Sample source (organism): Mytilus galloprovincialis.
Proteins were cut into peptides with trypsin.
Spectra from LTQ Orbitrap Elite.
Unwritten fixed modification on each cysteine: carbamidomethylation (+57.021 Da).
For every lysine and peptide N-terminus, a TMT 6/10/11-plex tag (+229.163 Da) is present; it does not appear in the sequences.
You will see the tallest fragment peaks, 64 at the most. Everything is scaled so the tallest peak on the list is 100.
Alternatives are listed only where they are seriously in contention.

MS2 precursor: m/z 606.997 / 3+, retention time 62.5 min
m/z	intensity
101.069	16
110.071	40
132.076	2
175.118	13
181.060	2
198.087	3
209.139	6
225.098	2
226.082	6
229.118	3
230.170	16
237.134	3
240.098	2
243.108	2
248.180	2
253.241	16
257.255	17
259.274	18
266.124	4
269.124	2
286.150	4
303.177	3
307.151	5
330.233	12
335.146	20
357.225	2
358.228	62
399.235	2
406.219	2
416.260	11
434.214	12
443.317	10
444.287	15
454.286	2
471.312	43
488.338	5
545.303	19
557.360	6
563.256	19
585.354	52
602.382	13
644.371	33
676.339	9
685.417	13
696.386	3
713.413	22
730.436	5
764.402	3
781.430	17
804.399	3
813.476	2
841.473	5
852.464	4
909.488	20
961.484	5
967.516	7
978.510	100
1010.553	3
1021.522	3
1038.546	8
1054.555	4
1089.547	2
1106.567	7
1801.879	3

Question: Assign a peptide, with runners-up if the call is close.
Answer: QINQQS[-18.0106]GAHVELQR
Est. probability: 90%

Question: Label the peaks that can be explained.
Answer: 978.510 y9; 358.228 b1; 585.354 b3; 471.312 b2; 110.071 imm. H; 644.371 y5; 713.413 b4; 909.488 y8; 335.146 internal-S[-18.0106]GAH; 545.303 y4; 781.430 y6; 101.069 imm. Q; 230.170 tag ion; 685.417 a4; 175.118 y1; 330.233 a1; 416.260 y3; 443.317 a2; 1038.546 b8; 967.516 b7; 1106.567 y10; 557.360 a3; 209.139 internal-HV-CO; 841.473 b5; 961.484 y9-NH3; 852.464 y7; 266.124 internal-GAH; 286.150 y2-NH3; 303.177 y2; 237.134 internal-HV; 1010.553 a8; 764.402 y6-NH3; 696.386 b4-NH3; 229.118 internal-VE; 1021.522 b8-NH3; 198.087 internal-QS[-18.0106]; 243.108 internal-NQ; 454.286 b2-NH3; 1089.547 y10-NH3; 813.476 a5; 399.235 y3-NH3

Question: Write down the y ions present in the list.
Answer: y1, y2, y3, y4, y5, y6, y7, y8, y9 and y10.

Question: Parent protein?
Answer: Far upstream element-binding protein (MGAL_10B027877, A0A8B6FWW3), residues 446 to 459.